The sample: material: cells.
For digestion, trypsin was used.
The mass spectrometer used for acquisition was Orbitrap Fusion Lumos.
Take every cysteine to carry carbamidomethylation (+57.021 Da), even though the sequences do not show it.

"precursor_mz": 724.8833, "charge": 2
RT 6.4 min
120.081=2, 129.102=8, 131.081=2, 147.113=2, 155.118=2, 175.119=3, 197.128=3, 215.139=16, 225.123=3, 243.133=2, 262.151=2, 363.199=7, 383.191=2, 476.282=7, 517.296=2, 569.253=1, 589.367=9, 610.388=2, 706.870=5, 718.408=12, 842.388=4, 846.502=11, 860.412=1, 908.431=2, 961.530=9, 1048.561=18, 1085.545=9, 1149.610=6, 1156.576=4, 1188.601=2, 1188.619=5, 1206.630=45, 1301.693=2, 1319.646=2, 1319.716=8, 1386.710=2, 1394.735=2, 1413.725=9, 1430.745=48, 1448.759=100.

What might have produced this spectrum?
EIGTSDKEILTSR
Match confidence: confident, 99%

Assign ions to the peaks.
mz,ion
1448.759,precursor
1206.630,y11
1048.561,y9
215.139,a2
718.408,y6
846.502,y7
961.530,y8
589.367,y5
1319.716,y12
363.199,y3
476.282,y4
1149.610,y10
1188.619,y11-H2O
842.388,b8-H2O
175.119,y1
225.123,b2-H2O
262.151,y2
243.133,b2
383.191,b4-H2O
1301.693,y12-H2O